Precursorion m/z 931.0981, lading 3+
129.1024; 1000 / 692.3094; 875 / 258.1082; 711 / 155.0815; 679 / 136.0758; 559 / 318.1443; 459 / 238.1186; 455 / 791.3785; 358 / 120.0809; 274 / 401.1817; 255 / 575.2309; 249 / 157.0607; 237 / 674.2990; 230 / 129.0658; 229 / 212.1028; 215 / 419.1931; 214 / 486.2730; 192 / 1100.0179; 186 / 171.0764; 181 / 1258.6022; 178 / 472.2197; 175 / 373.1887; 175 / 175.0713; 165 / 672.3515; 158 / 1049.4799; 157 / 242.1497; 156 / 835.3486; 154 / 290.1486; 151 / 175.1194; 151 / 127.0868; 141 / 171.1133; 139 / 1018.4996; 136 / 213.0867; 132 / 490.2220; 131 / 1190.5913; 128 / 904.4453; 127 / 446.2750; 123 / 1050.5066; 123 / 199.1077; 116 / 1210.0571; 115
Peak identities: {"692.3094": "y6", "791.3785": "y7", "1018.4996": "y9", "1190.5913": "y11", "1049.4799": "y19++", "1100.0179": "y20++", "1210.0571": "y22++", "1258.6022": "y23++", "175.0713": "b2", "1050.5066": "b20++", "674.2990": "y6-H2O", "157.0607": "b2-H2O", "258.1082": "b3-H2O", "127.0868": "internal PG-CO", "155.0815": "internal PG", "171.1133": "internal TP-CO", "199.1077": "internal TP", "318.1443": "internal PGY", "419.1931": "internal TPGY", "120.0809": "imm(F)", "136.0758": "imm(Y)"}
Possible identities:
1. SSTPGYTATEDTFKDTANLVKEDSDV (0.90)
Molecular formula: C118H183N29O49; Mass error: +0.2 ppm; Intensity explained: 58%; Bonds covered: 9 of 25; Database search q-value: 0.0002; Source protein: Low-density lipoprotein receptor-related protein 2 (Lrp2, A2ARV4); Protein positions: 4635-4660; Precursor neutral mass: 2790.272 Da; Order not shown by the fragments: G5-Y6, A8-D15, T16-A17, N18-L19, K21-V26

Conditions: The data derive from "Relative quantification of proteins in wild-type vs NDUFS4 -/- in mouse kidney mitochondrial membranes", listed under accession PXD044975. The sample comes from Mus musculus. The study examines how loss of complex I subunit NDUFS4, in a mouse model of Leigh syndrome, affects complex I structure, assembly and function. This dataset gives label-free relative quantification of proteins in kidney mitochondrial membranes from wild-type and ndufs4 knockout littermates, with repeated injections of one sample per genotype. Sample details: material: kidney mitochondrial membranes; genotype: wild type; health: healthy; time: age 4-5 weeks. Digestion enzyme: trypsin. The spectra come from Q Exactive HF, and fragmentation was by HCD.